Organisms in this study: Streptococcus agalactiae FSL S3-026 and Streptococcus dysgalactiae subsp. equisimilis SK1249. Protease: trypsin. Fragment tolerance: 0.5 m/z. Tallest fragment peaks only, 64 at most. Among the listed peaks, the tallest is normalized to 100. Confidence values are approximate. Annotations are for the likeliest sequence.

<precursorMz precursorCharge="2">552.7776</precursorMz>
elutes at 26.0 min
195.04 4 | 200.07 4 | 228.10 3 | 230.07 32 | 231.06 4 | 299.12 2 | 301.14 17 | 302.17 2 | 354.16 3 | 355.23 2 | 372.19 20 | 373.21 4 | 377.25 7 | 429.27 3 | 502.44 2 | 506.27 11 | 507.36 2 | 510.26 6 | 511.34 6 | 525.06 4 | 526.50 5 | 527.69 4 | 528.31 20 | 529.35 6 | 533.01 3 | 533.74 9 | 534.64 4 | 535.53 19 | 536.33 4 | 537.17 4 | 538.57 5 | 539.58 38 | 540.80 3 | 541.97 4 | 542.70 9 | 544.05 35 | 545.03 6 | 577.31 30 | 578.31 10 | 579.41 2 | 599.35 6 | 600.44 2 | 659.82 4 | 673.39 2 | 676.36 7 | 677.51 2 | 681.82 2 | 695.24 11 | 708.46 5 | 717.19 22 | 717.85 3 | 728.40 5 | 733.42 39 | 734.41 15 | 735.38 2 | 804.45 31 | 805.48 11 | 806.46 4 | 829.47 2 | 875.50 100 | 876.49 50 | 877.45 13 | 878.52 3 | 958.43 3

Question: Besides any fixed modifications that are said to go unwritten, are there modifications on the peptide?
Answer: None to report.

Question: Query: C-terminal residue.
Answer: Lysine (K).

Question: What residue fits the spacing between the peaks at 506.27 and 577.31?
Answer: The residue matching the gap of 71.04 is alanine (A), residue mass 71.04.

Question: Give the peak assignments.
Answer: {"377.25": "y3+", "506.27": "y4+", "577.31": "y5+", "676.36": "y6+", "733.42": "y7+", "804.45": "y8+", "875.50": "y9+", "230.07": "b2+", "301.14": "b3+", "372.19": "b4+", "429.27": "b5+", "528.31": "b6+", "599.35": "b7+", "728.40": "b8+", "829.47": "b9+", "958.43": "b10+", "354.16": "b4-H2O+", "355.23": "b4-NH3+", "510.26": "b6-H2O+", "544.05": "precursor-H2O++", "373.21": "b4+ 13C", "507.36": "y4+ 13C", "529.35": "b6+ 13C", "578.31": "y5+ 13C", "600.44": "b7+ 13C", "677.51": "y6+ 13C", "734.41": "y7+ 13C", "805.48": "y8+ 13C", "876.49": "y9+ 13C"}

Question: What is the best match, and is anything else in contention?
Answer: TQAAGVAETEK (0.99)

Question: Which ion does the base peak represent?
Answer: m/z 875.50 = y9+; the last 9 residues (AAGVAETEK), charge 1+.